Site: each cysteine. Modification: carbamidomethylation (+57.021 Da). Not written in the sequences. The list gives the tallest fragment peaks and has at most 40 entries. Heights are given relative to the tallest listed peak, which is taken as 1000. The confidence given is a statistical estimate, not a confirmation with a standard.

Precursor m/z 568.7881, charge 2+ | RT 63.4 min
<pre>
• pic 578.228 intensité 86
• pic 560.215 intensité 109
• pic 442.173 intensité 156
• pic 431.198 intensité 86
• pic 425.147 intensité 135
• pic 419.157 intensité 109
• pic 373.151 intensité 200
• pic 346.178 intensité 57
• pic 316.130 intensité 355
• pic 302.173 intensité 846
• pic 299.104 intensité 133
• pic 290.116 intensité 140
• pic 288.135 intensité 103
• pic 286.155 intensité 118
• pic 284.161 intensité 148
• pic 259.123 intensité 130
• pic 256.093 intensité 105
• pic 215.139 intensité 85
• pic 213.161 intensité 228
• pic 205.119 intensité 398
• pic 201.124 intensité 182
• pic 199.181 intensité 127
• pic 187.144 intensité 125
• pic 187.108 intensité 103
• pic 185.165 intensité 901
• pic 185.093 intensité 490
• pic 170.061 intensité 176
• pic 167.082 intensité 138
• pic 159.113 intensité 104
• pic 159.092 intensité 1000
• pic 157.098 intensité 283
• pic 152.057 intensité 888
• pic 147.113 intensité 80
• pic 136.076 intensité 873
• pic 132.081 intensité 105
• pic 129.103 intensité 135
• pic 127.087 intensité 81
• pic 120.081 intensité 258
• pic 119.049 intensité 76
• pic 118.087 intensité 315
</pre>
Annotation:
118.087	y1 +V
205.119	y2 +S
302.173	y3 +P
213.161	b2 +IV
187.108	y2-H2O
284.161	y3-H2O
185.165	a2
157.098	int(PS-CO)
167.082	int(PS-H2O)
185.093	int(PS)
286.155	int(VW)
288.135	int(WE-CO)
316.130	int(WE)
373.151	int(WEG)
136.076	immonium Y
159.092	immonium W
Ranked matches:
1) IVWEGSYPSV (prob. 90%)
Chemical formula: C54H77N11O16
Theoretical neutral mass: 1135.5550 Da
Precursor mass error: +5.9 ppm
Share of listed intensity explained: 64%
From protein: Diaminopropionate ammonia-lyase (HMPREF9195_01607, A0AA87TG86)
Protein positions: 394-403
Stretches of unproven order: I1-V2, W3-Y7

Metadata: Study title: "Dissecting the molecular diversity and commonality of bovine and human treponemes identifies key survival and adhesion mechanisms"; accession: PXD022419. Peptides were generated by digestion with trypsin. Instrument used: Q Exactive.